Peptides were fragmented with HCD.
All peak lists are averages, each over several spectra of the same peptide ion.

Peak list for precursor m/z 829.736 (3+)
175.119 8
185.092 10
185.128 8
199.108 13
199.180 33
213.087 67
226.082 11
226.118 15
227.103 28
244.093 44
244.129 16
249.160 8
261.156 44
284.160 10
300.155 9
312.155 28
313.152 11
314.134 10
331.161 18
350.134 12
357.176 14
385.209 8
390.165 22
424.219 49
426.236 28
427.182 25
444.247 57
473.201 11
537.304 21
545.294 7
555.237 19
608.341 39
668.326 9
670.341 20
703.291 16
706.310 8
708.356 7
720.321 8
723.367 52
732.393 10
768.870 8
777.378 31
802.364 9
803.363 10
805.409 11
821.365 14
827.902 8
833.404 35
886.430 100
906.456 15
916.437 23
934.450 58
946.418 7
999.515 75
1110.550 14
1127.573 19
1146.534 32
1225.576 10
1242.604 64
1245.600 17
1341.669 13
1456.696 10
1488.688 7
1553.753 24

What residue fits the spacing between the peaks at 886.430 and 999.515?
Measured gap 113.085 versus residue mass 113.084: a match to leucine or isoleucine (L/I).

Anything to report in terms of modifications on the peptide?
Affirmative: deamidation on N12.

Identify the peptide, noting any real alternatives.
SDKLPEYTPDVN(+0.98)QLYDALYNK
Estimated probability: 0.99

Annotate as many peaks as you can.
y(2) +NK 261.156 | y(3) +Y 424.219 | y(4) +L 537.304 | y(5) +A 608.341 | y(6) +D 723.367 | y(7) +Y 886.430 | y(8) +L 999.515 | y(9) +Q 1127.573 | y(10) +N(+0.98) 1242.604 | y(11) +V 1341.669 | y(12) +D 1456.696 | y(13) +P 1553.753 | y(13)++ 777.378 | y(14)++ +T 827.902 | b(3) +SDK 331.161 | b(4) +L 444.247 | b(6) +PE 670.341 | b(7) +Y 833.404 | b(8) +T 934.450 | b(10) +PD 1146.534 | b(11) +V 1245.600 | b(13) +N(+0.98)Q 1488.688 | y(2)-NH3 244.129 | y(9)-NH3 1110.550 | y(10)-NH3 1225.576 | y(13)-NH3++ 768.870 | b(3)-H2O 313.152 | b(3)-NH3 314.134 | b(4)-H2O 426.236 | b(8)-H2O 916.437 | a(7) 805.409 | a(8) 906.456 | internal-PD-CO 185.092 | internal-AL 185.128 | internal-TP 199.108 | internal-PD 213.087 | internal-PE 227.103 | internal-N(+0.98)Q 244.093 | internal-DAL 300.155 | internal-PDV 312.155 | internal-YDA 350.134 | internal-N(+0.98)QL 357.176 | internal-PEY 390.165 | internal-PDVN(+0.98) 427.182 | internal-PDVN(+0.98)Q 555.237 | internal-PDVN(+0.98)QL 668.326 | internal-PEYTPD 703.291